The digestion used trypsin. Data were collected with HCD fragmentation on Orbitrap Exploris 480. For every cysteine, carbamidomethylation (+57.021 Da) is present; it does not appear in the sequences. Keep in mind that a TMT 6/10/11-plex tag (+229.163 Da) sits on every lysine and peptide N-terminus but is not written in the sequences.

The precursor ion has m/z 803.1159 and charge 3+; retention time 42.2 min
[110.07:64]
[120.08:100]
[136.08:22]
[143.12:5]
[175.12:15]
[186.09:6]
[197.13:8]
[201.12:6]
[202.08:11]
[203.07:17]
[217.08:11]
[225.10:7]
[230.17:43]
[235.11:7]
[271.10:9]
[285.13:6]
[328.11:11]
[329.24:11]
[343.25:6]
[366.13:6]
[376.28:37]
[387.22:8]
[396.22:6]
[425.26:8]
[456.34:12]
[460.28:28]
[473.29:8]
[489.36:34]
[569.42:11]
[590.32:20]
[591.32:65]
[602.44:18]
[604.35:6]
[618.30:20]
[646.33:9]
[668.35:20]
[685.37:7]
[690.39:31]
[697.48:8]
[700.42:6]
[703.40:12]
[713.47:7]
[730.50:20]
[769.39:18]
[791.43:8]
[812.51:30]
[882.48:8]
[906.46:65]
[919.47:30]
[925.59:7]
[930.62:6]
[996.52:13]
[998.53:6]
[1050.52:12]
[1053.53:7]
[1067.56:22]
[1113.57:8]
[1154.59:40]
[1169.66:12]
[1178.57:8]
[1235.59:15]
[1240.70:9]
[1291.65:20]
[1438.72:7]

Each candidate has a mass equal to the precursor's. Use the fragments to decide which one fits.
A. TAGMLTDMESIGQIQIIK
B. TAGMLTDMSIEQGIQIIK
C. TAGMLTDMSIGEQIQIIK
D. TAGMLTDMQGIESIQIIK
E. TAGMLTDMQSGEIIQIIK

Candidate D, TAGMLTDMQGIESIQIIK. b and y ions matched in the spectrum: 8 for A, 8 for B, 8 for C, 11 for D and 9 for E.

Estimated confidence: 99%
Fragment assignments:
376.28	y(1) +K
489.36	y(2) +I
602.44	y(3) +I
730.50	y(4) +Q
930.62	y(6) +SI
590.32	b(4)
703.40	b(5) +L
919.47	b(7) +TD
1050.52	b(8) +M
1178.57	b(9) +Q
1235.59	b(10) +G
713.47	y(4)-NH3
230.17	cleaved tag